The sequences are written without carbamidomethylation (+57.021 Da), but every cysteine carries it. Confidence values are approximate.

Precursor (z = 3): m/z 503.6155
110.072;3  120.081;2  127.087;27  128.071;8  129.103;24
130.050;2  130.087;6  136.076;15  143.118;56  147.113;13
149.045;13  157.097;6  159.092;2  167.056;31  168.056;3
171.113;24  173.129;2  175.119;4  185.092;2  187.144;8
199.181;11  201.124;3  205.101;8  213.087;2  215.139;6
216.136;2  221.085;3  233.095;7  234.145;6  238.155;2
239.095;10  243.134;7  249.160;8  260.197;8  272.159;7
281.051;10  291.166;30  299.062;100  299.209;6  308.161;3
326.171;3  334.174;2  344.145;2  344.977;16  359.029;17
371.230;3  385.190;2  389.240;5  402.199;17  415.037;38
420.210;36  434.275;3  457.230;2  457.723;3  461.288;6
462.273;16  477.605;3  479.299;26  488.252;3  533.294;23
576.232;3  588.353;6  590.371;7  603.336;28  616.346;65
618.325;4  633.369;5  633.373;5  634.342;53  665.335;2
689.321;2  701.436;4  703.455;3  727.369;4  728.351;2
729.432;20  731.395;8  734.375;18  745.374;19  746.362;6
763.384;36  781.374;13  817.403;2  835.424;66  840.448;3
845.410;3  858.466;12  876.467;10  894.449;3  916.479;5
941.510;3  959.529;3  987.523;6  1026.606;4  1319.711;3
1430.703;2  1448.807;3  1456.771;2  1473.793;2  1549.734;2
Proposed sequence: KGIYK(carb)LETLEGSK
Assignment confidence: 45%
Next best: KGIYK(carb)LETIEGSK [45%]
Interpreted peaks, taking the likeliest candidate:
ion	m/z
b5-NH3	616.346
y6	634.342
y7	763.384
y4	420.210
y3	291.166
y1-H2O	129.103
y5	533.294
b6-NH3	729.432
y7-H2O	745.374
y4-H2O	402.199
b4	462.273
imm(Y)	136.076
y1	147.113
b7-NH3	858.466
y8	876.467
y2	234.145
y7-NH3	746.362
y1-NH3	130.087
b3	299.209
b5	633.373
b8-NH3	959.529
a4	434.275
int GIY	334.174
y2-H2O	216.136

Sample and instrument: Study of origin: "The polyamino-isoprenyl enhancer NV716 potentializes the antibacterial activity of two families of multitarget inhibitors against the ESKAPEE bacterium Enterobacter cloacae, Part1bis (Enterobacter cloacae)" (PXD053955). Source organism: Enterobacter cloacae. The study tests whether the membrane-permeabilizing enhancer NV716 lets oxadiazolone (OX) and cyclipostin/cyclophostin (CyC) inhibitors act on Enterobacter cloacae. It identifies their protein targets by click-chemistry activity-based protein profiling. Cultures were treated with alkyne probes iBPyneOX or CyC32yne plus NV716, or DMSO plus NV716 as the control. Biotin-clicked proteins were enriched on streptavidin and compared by label-free quantification. The protease used was trypsin. Run on Q Exactive Plus. Fragment peaks have been charge-reduced to 1+ wherever their charge could be determined.